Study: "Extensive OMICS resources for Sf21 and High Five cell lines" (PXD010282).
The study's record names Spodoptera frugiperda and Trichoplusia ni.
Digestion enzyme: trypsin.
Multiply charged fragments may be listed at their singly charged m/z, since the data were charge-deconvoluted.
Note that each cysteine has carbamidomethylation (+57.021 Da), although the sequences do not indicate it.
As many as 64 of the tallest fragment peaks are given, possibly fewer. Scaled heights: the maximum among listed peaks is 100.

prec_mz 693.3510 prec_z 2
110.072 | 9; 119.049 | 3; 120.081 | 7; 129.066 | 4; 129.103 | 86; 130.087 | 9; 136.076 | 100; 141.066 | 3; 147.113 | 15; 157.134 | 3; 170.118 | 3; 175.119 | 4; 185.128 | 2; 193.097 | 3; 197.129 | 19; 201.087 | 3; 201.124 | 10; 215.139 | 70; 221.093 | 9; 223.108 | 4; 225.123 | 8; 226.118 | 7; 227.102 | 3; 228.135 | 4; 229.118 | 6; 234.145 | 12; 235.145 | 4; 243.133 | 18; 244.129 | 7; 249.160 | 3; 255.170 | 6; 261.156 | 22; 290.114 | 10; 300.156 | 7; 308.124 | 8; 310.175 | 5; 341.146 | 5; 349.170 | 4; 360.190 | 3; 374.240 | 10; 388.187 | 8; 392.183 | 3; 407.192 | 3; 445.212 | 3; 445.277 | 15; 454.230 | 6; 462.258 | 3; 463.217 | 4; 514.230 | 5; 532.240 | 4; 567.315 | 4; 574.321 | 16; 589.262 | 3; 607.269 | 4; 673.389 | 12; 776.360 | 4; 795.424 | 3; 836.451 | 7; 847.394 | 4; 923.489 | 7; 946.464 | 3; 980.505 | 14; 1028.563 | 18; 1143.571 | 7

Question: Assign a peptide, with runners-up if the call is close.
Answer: ELYGSYVEALNK, probability 99%

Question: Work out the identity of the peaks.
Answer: 129.103: y1-H2O+, 130.087: y1-NH3+, 136.076: Imm-Y, 147.113: y1+, 157.134: int. AL-CO, 185.128: int. AL, 193.097: int. YG-CO, 201.087: int. EA, 201.124: int. VE-CO, 215.139: a2+, 221.093: int. YG, 225.123: b2-H2O+, 228.135: int. LN, 229.118: int. VE, 243.133: b2+, 244.129: y2-NH3+, 261.156: y2+, 290.114: int. YGS-H2O, 300.156: int. VEA, 308.124: int. YGS, 374.240: y3+, 388.187: b3-H2O+, 392.183: int. YVE, 407.192: int. GSYV, 445.212: b4-H2O+, 445.277: y4+, 463.217: b4+, 532.240: b5-H2O+, 574.321: y5+, 673.389: y6+, 836.451: y7+, 923.489: y8+, 980.505: y9+, 1143.571: y10+

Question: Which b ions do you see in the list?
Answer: b2 and b4.

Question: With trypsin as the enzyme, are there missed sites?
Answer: It has none.